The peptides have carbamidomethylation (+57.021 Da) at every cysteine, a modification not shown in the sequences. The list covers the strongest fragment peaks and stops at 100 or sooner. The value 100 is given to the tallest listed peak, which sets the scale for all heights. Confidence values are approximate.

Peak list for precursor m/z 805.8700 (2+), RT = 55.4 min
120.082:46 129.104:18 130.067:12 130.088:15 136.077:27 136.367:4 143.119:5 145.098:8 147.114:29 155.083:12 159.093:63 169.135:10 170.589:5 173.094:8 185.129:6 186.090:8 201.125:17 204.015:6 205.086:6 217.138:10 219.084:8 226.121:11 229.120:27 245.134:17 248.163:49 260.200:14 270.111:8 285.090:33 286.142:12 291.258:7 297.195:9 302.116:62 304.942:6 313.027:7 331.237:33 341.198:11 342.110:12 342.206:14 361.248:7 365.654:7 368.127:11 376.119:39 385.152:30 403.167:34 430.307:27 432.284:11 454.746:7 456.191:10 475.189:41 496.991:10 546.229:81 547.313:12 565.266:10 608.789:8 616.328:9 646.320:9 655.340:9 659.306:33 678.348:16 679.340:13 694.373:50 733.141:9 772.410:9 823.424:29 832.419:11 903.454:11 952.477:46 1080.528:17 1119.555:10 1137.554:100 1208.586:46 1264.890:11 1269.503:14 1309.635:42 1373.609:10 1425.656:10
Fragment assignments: y1 (147.114), y2 (248.163), y3 (361.248), y4 (432.284), y5 (547.313), y6 (694.373), y7 (823.424), y8 (952.477), y9 (1080.528), y10 (1137.554), y11 (1208.586), y12 (1309.635), b2 (302.116), b3 (403.167), y1-H2O (129.104), y1-NH3 (130.088), y10-H2O (1119.555), y12-H2O++ (646.320), b3-H2O (385.152), b4-H2O (456.191), int. TA-CO (145.098), int. TA-H2O (155.083), int. TA (173.094), int. AI (185.129), int. GQ (186.090), imm. F (120.082), imm. W (159.093)
Candidates, best first:
- WDTAGQEEFDAITK (probable, 90%)
Modified residues: none
Calculated monoisotopic mass: 1609.7260 Da
Protein match: Ras-related protein Rab-23 (RAB23, Q9ULC3)
Position in protein: 63-76
Protein's organism: Homo sapiens
Order not fixed by the main ion series: W1-D2

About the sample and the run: The sample comes from Homo sapiens. These are HCD spectra.